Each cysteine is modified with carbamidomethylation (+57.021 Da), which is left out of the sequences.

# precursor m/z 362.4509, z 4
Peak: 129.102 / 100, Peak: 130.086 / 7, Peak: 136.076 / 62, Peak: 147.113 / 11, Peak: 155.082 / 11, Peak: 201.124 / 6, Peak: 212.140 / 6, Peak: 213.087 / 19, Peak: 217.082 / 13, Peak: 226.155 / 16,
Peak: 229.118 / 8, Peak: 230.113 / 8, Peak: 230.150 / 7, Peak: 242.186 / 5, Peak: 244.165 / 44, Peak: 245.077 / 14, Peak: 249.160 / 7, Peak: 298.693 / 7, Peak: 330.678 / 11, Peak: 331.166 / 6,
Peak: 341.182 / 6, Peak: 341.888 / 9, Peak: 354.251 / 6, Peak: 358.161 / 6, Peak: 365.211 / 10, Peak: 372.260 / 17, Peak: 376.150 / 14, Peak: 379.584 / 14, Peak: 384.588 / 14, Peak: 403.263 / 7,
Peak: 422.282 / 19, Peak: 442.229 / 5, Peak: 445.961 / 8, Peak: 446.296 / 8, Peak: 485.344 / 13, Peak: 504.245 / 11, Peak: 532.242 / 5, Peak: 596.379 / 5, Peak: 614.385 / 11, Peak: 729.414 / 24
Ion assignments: 129.102 y1-H2O; 130.086 y1-NH3; 136.076 imm. Y; 147.113 y1; 212.140 b2-H2O; 226.155 y2-H2O; 230.150 b2; 244.165 y2; 298.693 y5-H2O²⁺; 341.182 KPD internal; 354.251 y3-H2O; 358.161 LDE internal; 365.211 y6²⁺; 372.260 y3; 376.150 PDY internal; 442.229 b4; 485.344 y4; 504.245 KPDY internal; 596.379 y5-H2O; 614.385 y5; 729.414 y6
Proposed peptide: TKPDYLDEIKPK
Reliability: 99%
Chemical formula: C66H107N15O21
Calculated monoisotopic mass: 1445.7766 Da
Precursor mass error: -1.4 ppm
Intensity explained: 67%
Cleavages seen: 8 of 11
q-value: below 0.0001
Source protein: BRCA2-interacting transcriptional repressor EMSY (LOC113493186, A0A7E5VEX5)
Residues: 329-340
Order taken from the database: T1-K2, P3-D4, Y5-L6

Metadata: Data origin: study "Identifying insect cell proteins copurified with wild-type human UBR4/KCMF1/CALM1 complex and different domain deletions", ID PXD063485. Source species: Trichoplusia ni. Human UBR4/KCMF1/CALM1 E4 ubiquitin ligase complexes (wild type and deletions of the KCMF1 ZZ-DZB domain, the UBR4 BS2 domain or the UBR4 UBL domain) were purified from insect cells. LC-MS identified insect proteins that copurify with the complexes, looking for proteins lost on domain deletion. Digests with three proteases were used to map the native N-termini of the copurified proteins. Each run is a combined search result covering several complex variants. Experimental condition: strain: High Five cells; material: purified recombinant human UBR4/KCMF1/CALM1 complex with copurified insect proteins; extract: HisTrap affinity and size-exclusion purification. The peptides come from proteins digested with trypsin. Tandem mass spectra were obtained on Orbitrap Exploris 480 by means of HCD fragmentation.